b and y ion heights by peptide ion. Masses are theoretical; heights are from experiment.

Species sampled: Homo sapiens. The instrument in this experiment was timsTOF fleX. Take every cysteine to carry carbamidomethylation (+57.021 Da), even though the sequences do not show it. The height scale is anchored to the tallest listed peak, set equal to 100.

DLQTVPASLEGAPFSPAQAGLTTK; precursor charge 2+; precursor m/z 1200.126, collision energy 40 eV
458.225 ... 57 = b4+; 557.293 ... 48 = b5+; 590.351 ... 69 = y6+;
725.383 ... 62 = b7+; 812.415 ... 100 = b8+; 886.499 ... 43 = y9+;
925.499 ... 56 = b9+; 973.531 ... 32 = y10+; 1111.563 ... 80 = b11+;
1182.600 ... 43 = b12+; 1217.652 ... 32 = y12+

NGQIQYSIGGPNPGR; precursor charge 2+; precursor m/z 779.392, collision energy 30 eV
300.130 ... 40 = b3+; 541.273 ... 72 = b5+; 597.310 ... 85 = y6+;
654.332 ... 25 = y7+; 704.336 ... 100 = b6+; 1017.511 ... 67 = y10+;
1018.495 ... 67 = b10+; 1229.591 ... 92 = b12+

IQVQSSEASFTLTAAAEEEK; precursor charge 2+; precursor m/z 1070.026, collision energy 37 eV
405.198 ... 100 = y3+; 469.277 ... 87 = b4+; 534.241 ... 74 = y4+;
676.315 ... 64 = y6+; 772.384 ... 39 = b7+; 848.400 ... 64 = y8+;
930.453 ... 40 = b9+; 961.484 ... 36 = y9+; 1077.521 ... 40 = b10+;
1209.600 ... 13 = y11+; 1367.669 ... 81 = y13+

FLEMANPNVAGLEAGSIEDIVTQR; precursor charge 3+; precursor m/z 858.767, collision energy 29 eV
261.160 ... 48 = b2+; 303.178 ... 66 = y2+; 390.202 ... 28 = b3+;
404.225 ... 49 = y3+; 487.269 ... 48 = y8++; 503.294 ... 64 = y4+;
521.243 ... 30 = b4+; 559.296 ... 63 = y10++; 592.280 ... 50 = b5+;
616.378 ... 6 = y5+; 659.336 ... 46 = y12++; 706.323 ... 87 = b6+;
731.405 ... 6 = y6+; 744.389 ... 34 = y14++; 779.907 ... 41 = y15++;
829.441 ... 64 = y16++; 860.447 ... 100 = y7+; 917.419 ... 32 = b8+;
934.989 ... 94 = y18++; 973.531 ... 43 = y8+; 992.011 ... 66 = y19++;
1016.487 ... 44 = b9+; 1060.563 ... 56 = y9+; 1087.524 ... 35 = b10+;
1117.585 ... 33 = y10+; 1188.622 ... 14 = y11+; 1257.630 ... 28 = b12+;
1558.807 ... 34 = y15+; 1601.763 ... 6 = b16+

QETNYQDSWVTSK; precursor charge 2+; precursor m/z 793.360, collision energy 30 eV
335.193 ... 100 = y3+; 473.199 ... 34 = b4+; 620.340 ... 38 = y5+;
636.262 ... 31 = b5+; 707.372 ... 41 = y6+; 764.321 ... 19 = b6+;
822.399 ... 20 = y7+; 879.348 ... 31 = b7+; 950.458 ... 31 = y8+;
1113.521 ... 4 = y9+; 1227.564 ... 33 = y10+; 1251.528 ... 4 = b10+;
1328.612 ... 28 = y11+

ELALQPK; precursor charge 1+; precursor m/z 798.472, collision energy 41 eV
243.134 ... 100 = b2+; 314.171 ... 63 = b3+; 372.224 ... 96 = y3+;
427.255 ... 90 = b4+; 485.308 ... 16 = y4+; 555.314 ... 88 = b5+;
556.345 ... 33 = y5+; 652.366 ... 29 = b6+; 669.429 ... 34 = y6+

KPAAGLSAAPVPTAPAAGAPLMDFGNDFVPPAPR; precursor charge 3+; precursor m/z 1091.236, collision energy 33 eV
272.172 ... 6 = y2+; 432.751 ... 5 = b10++; 440.262 ... 4 = y4+;
537.314 ... 100 = y5+; 538.335 ... 1 = b6+; 608.809 ... 2 = y11++;
616.854 ... 5 = b14++; 636.383 ... 7 = y6+; 665.380 ... 4 = b15++;
696.404 ... 2 = b8+; 700.898 ... 4 = b16++; 731.843 ... 4 = y13++;
736.417 ... 5 = b17++; 764.928 ... 4 = b18++; 767.441 ... 5 = b9+;
783.451 ... 4 = y7+; 800.446 ... 15 = b19++; 836.911 ... 10 = y15++;
848.973 ... 5 = b20++; 872.430 ... 4 = y16++; 898.478 ... 3 = y8+;
900.941 ... 7 = y17++; 905.515 ... 6 = b21++; 936.459 ... 4 = y18++;
963.562 ... 4 = b11+; 971.035 ... 7 = b22++; 1012.521 ... 4 = y9+;
1020.504 ... 5 = y20++; 1028.548 ... 6 = b23++; 1056.023 ... 4 = y21++;
1069.542 ... 3 = y10+; 1102.083 ... 3 = b24++; 1130.593 ... 3 = b25++;
1155.073 ... 7 = y23++; 1187.615 ... 7 = b26++; 1216.611 ... 5 = y11+;
1232.700 ... 4 = b14+; 1253.133 ... 3 = y25++; 1318.662 ... 4 = b28++;
1331.638 ... 3 = y12+; 1368.197 ... 26 = b29++; 1416.723 ... 4 = b30++;
1471.827 ... 2 = b17+; 1500.768 ... 4 = b32++; 1575.762 ... 2 = y14+;
1599.885 ... 3 = b19+; 1672.815 ... 3 = y15+

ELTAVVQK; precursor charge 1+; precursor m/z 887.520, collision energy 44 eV
374.240 ... 58 = y3+; 415.219 ... 78 = b4+; 473.308 ... 92 = y4+;
514.287 ... 67 = b5+; 544.345 ... 78 = y5+; 613.356 ... 84 = b6+;
645.393 ... 100 = y6+; 741.414 ... 51 = b7+

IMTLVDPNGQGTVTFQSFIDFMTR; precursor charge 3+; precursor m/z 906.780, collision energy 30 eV
276.167 ... 72 = y2+; 407.207 ... 56 = y3+; 459.264 ... 80 = b4+;
508.747 ... 8 = y8++; 554.276 ... 49 = y4+; 558.332 ... 83 = b5+;
572.776 ... 88 = y9++; 646.311 ... 99 = y10++; 669.302 ... 48 = y5+;
673.359 ... 56 = b6+; 696.834 ... 88 = y11++; 770.412 ... 22 = b7+;
782.387 ... 91 = y6+; 796.893 ... 39 = y13++; 825.403 ... 78 = y14++;
889.433 ... 100 = y15++; 929.455 ... 58 = y7+; 941.476 ... 40 = b9+;
1016.487 ... 47 = y8+; 1023.491 ... 82 = y18++; 1069.535 ... 65 = b10+;
1081.005 ... 63 = y19++; 1144.546 ... 60 = y9+; 1291.614 ... 32 = y10+;
1392.662 ... 45 = y11+; 1574.788 ... 25 = b15+

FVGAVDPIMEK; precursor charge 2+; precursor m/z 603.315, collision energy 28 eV
247.144 ... 21 = b2+; 304.166 ... 19 = b3+; 375.203 ... 25 = b4+;
407.196 ... 10 = y3+; 474.271 ... 23 = b5+; 589.298 ... 13 = b6+;
617.333 ... 76 = y5+; 686.351 ... 12 = b7+; 732.360 ... 28 = y6+;
799.435 ... 14 = b8+; 831.428 ... 49 = y7+; 902.465 ... 21 = y8+;
959.487 ... 100 = y9+; 1058.555 ... 25 = y10+

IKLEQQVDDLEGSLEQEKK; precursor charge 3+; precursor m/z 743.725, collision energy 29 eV
275.208 ... 16 = y2+; 355.270 ... 58 = b3+; 431.237 ... 57 = y7++;
459.748 ... 18 = y8++; 484.313 ... 58 = b4+; 524.269 ... 72 = y9++;
535.280 ... 58 = b9++; 580.812 ... 66 = y10++; 591.822 ... 45 = b10++;
612.372 ... 31 = b5+; 656.343 ... 44 = b11++; 661.352 ... 35 = y5+;
684.854 ... 41 = b12++; 728.370 ... 48 = b13++; 740.430 ... 48 = b6+;
774.436 ... 56 = y6+; 809.402 ... 61 = y14++; 839.499 ... 16 = b7+;
861.468 ... 6 = y7+; 873.431 ... 100 = y15++; 913.463 ... 14 = b16++;
918.489 ... 61 = y8+; 937.953 ... 37 = y16++; 954.525 ... 52 = b8+;
977.984 ... 42 = b17++; 994.495 ... 79 = y17++; 1047.532 ... 50 = y9+;
1069.552 ... 22 = b9+; 1160.616 ... 16 = y10+; 1182.636 ... 33 = b10+;
1275.643 ... 37 = y11+

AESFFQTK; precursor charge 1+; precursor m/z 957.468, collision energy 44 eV
288.119 ... 44 = b3+; 376.219 ... 100 = y3+; 523.287 ... 65 = y4+;
710.314 ... 34 = b6+; 757.388 ... 48 = y6+; 811.362 ... 35 = b7+

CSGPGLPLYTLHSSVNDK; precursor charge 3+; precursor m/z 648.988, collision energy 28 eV
248.070 ... 34 = b2+; 262.140 ... 8 = y2+; 305.091 ... 25 = b3+;
376.183 ... 9 = y3+; 393.691 ... 6 = y7++; 402.144 ... 4 = b4+;
459.166 ... 8 = b5+; 475.251 ... 5 = y4+; 500.757 ... 13 = y9++;
562.283 ... 9 = y5+; 572.250 ... 17 = b6+; 582.288 ... 9 = y10++;
638.830 ... 7 = y11++; 648.824 ... 10 = b12++; 649.315 ... 100 = y6+;
669.302 ... 8 = b7+; 687.357 ... 52 = y12++; 692.340 ... 3 = b13++;
743.899 ... 12 = y13++; 772.409 ... 12 = y14++; 782.387 ... 12 = b8+;
785.390 ... 3 = b15++; 786.374 ... 11 = y7+; 820.936 ... 29 = y15++;
842.412 ... 5 = b16++; 849.446 ... 43 = y16++; 892.963 ... 18 = y17++;
899.458 ... 7 = y8+; 899.925 ... 13 = b17++; 945.450 ... 4 = b9+;
1000.506 ... 8 = y9+; 1046.498 ... 5 = b10+; 1163.569 ... 11 = y10+;
1276.653 ... 7 = y11+; 1373.706 ... 6 = y12+; 1543.812 ... 7 = y14+

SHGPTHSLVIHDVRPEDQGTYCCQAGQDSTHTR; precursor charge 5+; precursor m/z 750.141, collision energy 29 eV
282.120 ... 81 = b3+; 486.728 ... 100 = y9++; 583.807 ... 80 = b11++;
617.279 ... 13 = b6+; 641.320 ... 86 = b12++; 716.332 ... 47 = y6+;
844.391 ... 30 = y7+; 901.412 ... 87 = y8+; 972.449 ... 76 = y9+;
1100.508 ... 33 = y10+; 1164.062 ... 95 = b21++